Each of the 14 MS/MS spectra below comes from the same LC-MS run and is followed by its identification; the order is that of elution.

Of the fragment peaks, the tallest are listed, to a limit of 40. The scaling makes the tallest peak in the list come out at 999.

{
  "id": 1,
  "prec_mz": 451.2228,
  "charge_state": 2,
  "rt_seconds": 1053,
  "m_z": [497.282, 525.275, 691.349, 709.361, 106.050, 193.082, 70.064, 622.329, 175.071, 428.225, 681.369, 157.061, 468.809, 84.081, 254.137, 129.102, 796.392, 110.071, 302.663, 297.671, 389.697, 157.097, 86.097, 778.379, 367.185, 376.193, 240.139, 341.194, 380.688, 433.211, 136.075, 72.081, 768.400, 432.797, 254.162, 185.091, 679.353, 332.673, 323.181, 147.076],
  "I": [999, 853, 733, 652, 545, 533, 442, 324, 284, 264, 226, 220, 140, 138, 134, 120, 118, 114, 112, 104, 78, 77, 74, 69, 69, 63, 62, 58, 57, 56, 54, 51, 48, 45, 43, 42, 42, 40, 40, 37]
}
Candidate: SPRSPPSSS
Conf.: almost certain
Modified residues: none; Residues whose order the peaks leave open: S1-P2
Identified fragments:
  106.050 y1
  193.082 y2
  185.091 b2
  341.194 b3
  428.225 b4
  525.275 b5
  622.329 b6
  709.361 b7
  796.392 b8
  175.071 y2-18
  323.181 b3-18
  254.137 b5-18^2+
  302.663 b6-18^2+
  691.349 b7-18
  778.379 b8-18
  389.697 b8-18^2+
  157.097 a2
  497.282 a5
  681.369 a7
  768.400 a8
  254.162 internal-PR
  70.064 imm(P)

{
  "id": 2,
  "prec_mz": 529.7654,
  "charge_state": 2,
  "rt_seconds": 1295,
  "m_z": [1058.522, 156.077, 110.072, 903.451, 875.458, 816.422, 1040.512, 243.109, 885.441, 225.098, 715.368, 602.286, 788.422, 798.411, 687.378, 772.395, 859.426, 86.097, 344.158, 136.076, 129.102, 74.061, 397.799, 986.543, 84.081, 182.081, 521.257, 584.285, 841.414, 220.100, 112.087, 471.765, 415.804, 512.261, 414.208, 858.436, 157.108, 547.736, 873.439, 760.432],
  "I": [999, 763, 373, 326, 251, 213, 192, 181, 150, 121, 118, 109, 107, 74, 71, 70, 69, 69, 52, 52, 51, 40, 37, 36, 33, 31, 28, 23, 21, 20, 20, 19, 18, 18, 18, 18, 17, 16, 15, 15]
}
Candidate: RQETSLTSH
Conf.: almost certain
Modified residues: none; Residues whose order the peaks leave open: R1-E3, T4-S5
Identified fragments:
  156.077 y1
  243.109 y2
  344.158 y3
  414.208 b3
  602.286 b5
  715.368 b6
  816.422 b7
  903.451 b8
  225.098 y2-18
  584.285 b5-18
  798.411 b7-18
  885.441 b8-18
  687.378 a6
  788.422 a7
  875.458 a8
  521.257 parent-17^2+
  1058.522 parent
  74.061 imm(T)
  86.097 imm(L/I)
  110.072 imm(H)
  112.087 imm(R-17)

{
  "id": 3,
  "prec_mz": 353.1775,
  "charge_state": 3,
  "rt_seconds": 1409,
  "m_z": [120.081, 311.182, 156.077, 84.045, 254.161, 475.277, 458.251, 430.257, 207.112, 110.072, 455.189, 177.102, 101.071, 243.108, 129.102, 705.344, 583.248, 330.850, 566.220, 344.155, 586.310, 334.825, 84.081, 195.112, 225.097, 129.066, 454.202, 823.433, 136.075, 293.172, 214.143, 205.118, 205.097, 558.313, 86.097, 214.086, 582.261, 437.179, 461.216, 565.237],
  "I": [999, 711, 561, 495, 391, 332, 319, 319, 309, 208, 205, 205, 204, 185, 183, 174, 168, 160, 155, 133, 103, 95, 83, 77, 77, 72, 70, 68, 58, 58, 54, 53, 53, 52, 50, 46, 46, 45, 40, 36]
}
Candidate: RPGFQQTSH
Conf.: almost certain
Modified residues: none; Residues whose order the peaks leave open: R1-P2
Identified fragments:
  156.077 y1
  243.108 y2
  344.155 y3
  254.161 b2
  311.182 b3
  458.251 b4
  586.310 b5
  225.097 y2-18
  454.202 y4-18
  455.189 y4-17
  582.261 y5-18
  583.248 y5-17
  293.172 b3-18
  430.257 a4
  558.313 a5
  177.102 internal-GF-28
  205.097 internal-GF
  461.216 internal-GFQQ
  84.045 imm(Q-17)
  101.071 imm(Q)
  110.072 imm(H)
  120.081 imm(F)

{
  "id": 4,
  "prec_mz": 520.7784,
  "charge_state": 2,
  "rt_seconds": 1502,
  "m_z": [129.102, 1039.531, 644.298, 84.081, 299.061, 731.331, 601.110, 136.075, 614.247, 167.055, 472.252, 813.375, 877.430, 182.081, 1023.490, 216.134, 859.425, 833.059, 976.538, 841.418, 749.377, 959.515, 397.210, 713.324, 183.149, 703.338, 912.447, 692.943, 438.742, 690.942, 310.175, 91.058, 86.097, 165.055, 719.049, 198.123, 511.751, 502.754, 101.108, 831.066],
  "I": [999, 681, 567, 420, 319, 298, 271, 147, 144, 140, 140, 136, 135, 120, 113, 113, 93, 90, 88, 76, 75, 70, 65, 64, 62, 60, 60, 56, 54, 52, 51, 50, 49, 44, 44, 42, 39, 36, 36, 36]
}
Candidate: KVAKPTSM[Oxidation]Y
Conf.: highly likely
Modified residues: oxidation on M8; Residues whose order the peaks leave open: A3-K4, P5-M8
Identified fragments:
  182.081 y1
  614.247 y5
  813.375 y7
  912.447 y8
  749.377 y7-64
  101.108 a1
  84.081 imm(K-17)
  136.075 imm(Y)
Likely interfering peptide: RLSDGDSKY (2+), giving y2 310.175, y3 397.210, b4 472.252, b6 644.298, b7 731.331, b8 859.425

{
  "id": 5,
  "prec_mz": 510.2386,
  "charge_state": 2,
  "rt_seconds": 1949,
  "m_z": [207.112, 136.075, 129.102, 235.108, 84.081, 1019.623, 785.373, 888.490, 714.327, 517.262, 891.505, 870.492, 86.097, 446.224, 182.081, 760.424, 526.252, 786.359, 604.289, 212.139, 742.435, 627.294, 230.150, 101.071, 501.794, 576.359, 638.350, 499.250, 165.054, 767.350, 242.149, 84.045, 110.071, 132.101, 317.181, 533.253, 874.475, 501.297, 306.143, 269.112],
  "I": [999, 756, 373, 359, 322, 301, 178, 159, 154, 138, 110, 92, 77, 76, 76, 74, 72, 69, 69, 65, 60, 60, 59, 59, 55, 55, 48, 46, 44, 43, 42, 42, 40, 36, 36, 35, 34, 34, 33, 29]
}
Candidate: AYASTKESY
Conf.: almost certain
Modified residues: none; Residues whose order the peaks leave open: A1-Y2, K6-E7
Identified fragments:
  182.081 y1
  269.112 y2
  526.252 y4
  627.294 y5
  714.327 y6
  785.373 y7
  235.108 b2
  306.143 b3
  767.350 y7-18
  207.112 a2
  212.139 internal-TK-18
  230.150 internal-TK
  317.181 internal-STK
  446.224 internal-STKE
  84.045 imm(E-18)
  84.081 imm(K-17)
  136.075 imm(Y)

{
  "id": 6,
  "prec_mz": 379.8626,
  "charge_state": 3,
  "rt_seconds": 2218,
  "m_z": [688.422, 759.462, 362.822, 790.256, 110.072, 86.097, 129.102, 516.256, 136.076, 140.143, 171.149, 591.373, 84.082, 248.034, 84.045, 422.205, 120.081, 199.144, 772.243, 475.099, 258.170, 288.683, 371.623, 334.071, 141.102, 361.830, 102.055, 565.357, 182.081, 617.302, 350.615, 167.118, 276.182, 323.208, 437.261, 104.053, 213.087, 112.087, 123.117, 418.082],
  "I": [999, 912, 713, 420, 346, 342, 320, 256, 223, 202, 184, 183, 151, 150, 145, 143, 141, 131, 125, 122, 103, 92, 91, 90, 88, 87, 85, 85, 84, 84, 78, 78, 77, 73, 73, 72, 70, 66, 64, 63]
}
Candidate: RFPDTVKQM[Oxidation]
Conf.: highly likely
Modified residues: oxidation on M9; Residues whose order the peaks leave open: R1-D4, K7-M9
Identified fragments:
  422.205 y3
  516.256 b4
  617.302 b5
  102.055 y1-64
  276.182 a2
  84.045 imm(Q-17)
  84.082 imm(K-17)
  104.053 imm(M)
  112.087 imm(R-17)
  120.081 imm(F)

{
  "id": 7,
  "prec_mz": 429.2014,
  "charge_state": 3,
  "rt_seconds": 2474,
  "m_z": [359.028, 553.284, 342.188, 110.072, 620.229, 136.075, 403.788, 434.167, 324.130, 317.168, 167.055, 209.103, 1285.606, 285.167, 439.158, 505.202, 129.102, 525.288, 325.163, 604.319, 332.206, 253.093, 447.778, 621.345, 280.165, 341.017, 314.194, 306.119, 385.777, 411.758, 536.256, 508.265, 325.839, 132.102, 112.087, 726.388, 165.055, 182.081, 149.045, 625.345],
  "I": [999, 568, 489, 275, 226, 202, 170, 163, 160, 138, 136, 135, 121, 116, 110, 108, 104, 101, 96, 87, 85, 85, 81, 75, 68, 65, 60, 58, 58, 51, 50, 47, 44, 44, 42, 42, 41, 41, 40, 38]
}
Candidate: RQGPNIDAHDY
Conf.: almost certain
Modified residues: none; Residues whose order the peaks leave open: R1-Q2, P4-N5, H9-D10
Identified fragments:
  182.081 y1
  434.167 y3
  505.202 y4
  620.229 y5
  285.167 b2
  342.188 b3
  553.284 b5
  325.163 b3-17
  536.256 b5-17
  314.194 a3
  525.288 a5
  209.103 internal-AH
  253.093 internal-HD
  324.130 internal-DAH
  439.158 internal-DAHD
  110.072 imm(H)
  112.087 imm(R-17)
  136.075 imm(Y)

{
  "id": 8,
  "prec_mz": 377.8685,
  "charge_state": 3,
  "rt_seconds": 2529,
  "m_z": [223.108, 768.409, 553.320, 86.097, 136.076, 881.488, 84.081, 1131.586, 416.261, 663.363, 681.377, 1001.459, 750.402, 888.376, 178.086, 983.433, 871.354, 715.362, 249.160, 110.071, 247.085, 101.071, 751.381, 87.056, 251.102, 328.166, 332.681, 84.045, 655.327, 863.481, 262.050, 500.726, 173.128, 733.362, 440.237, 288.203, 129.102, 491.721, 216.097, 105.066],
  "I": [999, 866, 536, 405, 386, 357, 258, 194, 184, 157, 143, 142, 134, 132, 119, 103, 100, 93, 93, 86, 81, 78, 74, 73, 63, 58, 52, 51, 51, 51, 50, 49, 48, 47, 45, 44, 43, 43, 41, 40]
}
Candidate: SYLSQHQRI
Conf.: almost certain
Modified residues: none; Residues whose order the peaks leave open: S1-Y2, R8-I9
Identified fragments:
  288.203 y2
  416.261 y3
  553.320 y4
  681.377 y5
  768.409 y6
  881.488 y7
  251.102 b2
  332.681 y5-17^2+
  750.402 y6-18
  751.381 y6-17
  863.481 y7-18
  223.108 a2
  1131.586 parent
  216.097 internal-SQ
  84.045 imm(Q-17)
  86.097 imm(L/I)
  101.071 imm(Q)
  110.071 imm(H)
  136.076 imm(Y)

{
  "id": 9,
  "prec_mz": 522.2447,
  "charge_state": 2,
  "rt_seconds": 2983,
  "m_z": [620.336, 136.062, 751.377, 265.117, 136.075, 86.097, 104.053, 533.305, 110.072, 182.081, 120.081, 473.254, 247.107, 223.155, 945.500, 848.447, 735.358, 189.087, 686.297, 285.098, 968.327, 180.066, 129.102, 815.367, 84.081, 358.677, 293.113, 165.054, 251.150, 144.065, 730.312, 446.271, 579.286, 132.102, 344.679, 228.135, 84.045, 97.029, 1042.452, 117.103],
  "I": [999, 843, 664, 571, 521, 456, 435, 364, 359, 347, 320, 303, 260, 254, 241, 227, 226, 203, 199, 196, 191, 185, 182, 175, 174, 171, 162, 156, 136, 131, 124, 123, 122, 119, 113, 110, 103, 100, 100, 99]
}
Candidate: EYMSSARSL
Conf.: almost certain
Modified residues: none; Residues whose order the peaks leave open: E1-Y2, A6-S8
Identified fragments:
  132.102 y1
  446.271 y4
  533.305 y5
  620.336 y6
  751.377 y7
  293.113 b2
  265.117 a2
  84.045 imm(E-18)
  86.097 imm(L/I)
  104.053 imm(M)
  136.075 imm(Y)

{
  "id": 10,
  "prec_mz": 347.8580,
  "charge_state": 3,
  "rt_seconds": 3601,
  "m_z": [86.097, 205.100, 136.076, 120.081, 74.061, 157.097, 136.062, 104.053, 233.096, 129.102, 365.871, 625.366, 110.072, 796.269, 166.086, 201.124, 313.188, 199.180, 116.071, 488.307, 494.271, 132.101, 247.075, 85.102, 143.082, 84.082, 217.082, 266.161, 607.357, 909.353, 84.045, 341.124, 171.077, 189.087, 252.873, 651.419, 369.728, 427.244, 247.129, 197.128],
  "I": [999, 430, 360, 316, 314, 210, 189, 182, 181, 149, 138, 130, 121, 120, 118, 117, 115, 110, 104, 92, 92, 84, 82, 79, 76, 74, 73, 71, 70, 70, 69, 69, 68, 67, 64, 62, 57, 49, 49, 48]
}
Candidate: STDLHKLDL
Conf.: almost certain
Modified residues: none; Residues whose order the peaks leave open: S1-T2, K6-L7
Identified fragments:
  132.101 y1
  247.129 y2
  488.307 y4
  625.366 y5
  313.188 y5^2+
  369.728 y6^2+
  427.244 y7^2+
  189.087 b2
  607.357 y5-18
  171.077 b2-18
  494.271 internal-DLHK
  74.061 imm(T)
  84.082 imm(K-17)
  86.097 imm(L/I)
  110.072 imm(H)

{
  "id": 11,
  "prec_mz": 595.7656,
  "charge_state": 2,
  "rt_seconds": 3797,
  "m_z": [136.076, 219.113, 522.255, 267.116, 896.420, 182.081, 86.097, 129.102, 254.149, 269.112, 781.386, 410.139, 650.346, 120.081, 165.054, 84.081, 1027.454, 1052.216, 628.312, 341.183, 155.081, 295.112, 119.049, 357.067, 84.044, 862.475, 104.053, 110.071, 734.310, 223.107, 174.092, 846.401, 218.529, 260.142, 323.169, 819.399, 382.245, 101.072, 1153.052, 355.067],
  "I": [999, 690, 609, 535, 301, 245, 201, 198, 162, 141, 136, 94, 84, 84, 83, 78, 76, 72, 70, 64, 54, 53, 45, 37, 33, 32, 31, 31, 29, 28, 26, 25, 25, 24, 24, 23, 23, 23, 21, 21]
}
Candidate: YMDMKPGVSY
Conf.: almost certain
Modified residues: none; Residues whose order the peaks leave open: P6-V8
Identified fragments:
  182.081 y1
  269.112 y2
  522.255 y5
  650.346 y6
  781.386 y7
  896.420 y8
  1027.454 y9
  295.112 b2
  410.139 b3
  267.116 a2
  155.081 internal-PG
  254.149 internal-PGV
  260.142 internal-MK
  341.183 internal-PGVS
  382.245 internal-KPGV
  84.081 imm(K-17)
  104.053 imm(M)
  136.076 imm(Y)

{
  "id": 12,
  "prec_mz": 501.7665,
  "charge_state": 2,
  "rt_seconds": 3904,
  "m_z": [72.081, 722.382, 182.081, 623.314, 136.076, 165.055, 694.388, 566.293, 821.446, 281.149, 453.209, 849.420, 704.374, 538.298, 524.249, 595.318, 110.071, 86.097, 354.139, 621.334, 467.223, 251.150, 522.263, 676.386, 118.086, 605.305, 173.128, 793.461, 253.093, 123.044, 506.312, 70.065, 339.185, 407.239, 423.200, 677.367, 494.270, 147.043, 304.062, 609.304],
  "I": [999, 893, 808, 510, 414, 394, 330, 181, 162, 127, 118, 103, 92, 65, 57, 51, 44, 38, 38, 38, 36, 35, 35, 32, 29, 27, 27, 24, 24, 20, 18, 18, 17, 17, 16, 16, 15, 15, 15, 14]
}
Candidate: VTDHLGVVY
Conf.: almost certain
Modified residues: none; Residues whose order the peaks leave open: V1-H4
Identified fragments:
  182.081 y1
  281.149 y2
  453.209 b4
  566.293 b5
  623.314 b6
  722.382 b7
  821.446 b8
  605.305 b6-18
  704.374 b7-18
  173.128 a2
  538.298 a5
  595.318 a6
  694.388 a7
  793.461 a8
  251.150 internal-HL
  253.093 internal-DH
  354.139 internal-TDH
  407.239 internal-HLGV
  423.200 internal-DHLG
  467.223 internal-TDHL
  72.081 imm(V)
  86.097 imm(L/I)
  110.071 imm(H)
  136.076 imm(Y)

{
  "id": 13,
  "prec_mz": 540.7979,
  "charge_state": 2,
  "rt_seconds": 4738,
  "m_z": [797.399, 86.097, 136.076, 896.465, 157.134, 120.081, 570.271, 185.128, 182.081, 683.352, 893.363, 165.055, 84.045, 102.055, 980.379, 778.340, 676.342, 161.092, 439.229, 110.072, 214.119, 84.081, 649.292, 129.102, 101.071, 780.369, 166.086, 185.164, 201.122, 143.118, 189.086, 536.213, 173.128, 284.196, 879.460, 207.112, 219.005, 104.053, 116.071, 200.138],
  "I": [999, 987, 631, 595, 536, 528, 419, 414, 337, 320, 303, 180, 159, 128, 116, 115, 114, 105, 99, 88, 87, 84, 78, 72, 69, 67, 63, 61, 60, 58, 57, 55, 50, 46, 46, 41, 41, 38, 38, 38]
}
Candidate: ALVNIMRTY
Conf.: almost certain
Modified residues: none; Residues whose order the peaks leave open: A1-L2, R7-T8
Identified fragments:
  182.081 y1
  439.229 y3
  570.271 y4
  683.352 y5
  797.399 y6
  896.465 y7
  185.128 b2
  284.196 b3
  780.369 y6-17
  157.134 a2
  214.119 internal-VN
  86.097 imm(L/I)
  104.053 imm(M)
  136.076 imm(Y)

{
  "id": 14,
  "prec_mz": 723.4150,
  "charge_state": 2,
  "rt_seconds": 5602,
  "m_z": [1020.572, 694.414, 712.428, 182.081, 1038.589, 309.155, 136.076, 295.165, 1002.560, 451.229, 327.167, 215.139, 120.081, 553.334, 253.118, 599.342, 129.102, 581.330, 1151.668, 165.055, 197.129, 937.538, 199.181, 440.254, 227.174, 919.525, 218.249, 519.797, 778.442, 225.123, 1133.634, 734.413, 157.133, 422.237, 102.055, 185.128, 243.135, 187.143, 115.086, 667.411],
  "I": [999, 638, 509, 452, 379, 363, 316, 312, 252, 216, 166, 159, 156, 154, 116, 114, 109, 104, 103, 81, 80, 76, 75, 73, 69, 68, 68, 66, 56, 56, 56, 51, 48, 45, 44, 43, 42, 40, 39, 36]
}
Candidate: ELEKVLPQTILY
Conf.: almost certain
Modified residues: none; Residues whose order the peaks leave open: E1-L2, E3-V5, P7-Q8
Identified fragments:
  182.081 y1
  295.165 y2
  734.413 y6
  243.135 b2
  599.342 b5
  712.428 b6
  937.538 b8
  1038.589 b9
  519.797 b9^2+
  1151.668 b10
  225.123 b2-18
  581.330 b5-18
  694.414 b6-18
  919.525 b8-18
  1020.572 b9-18
  102.055 a1
  215.139 a2
  199.181 internal-IL-28
  227.174 internal-IL
  309.155 internal-PQT-18
  327.167 internal-PQT
  440.254 internal-LPQT
  553.334 internal-PQTIL
  136.076 imm(Y)

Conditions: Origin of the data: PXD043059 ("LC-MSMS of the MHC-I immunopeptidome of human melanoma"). The sample comes from Homo sapiens. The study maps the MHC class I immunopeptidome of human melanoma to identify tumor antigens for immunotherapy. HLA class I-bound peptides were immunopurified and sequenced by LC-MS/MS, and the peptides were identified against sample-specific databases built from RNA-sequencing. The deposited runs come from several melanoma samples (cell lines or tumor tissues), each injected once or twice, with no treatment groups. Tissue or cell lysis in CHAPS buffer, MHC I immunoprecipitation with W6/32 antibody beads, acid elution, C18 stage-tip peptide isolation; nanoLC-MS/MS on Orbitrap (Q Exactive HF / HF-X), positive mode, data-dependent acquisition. Sample conditions: extract: MHC class I immunoprecipitated peptides. The peptides were analyzed without enzymatic digestion.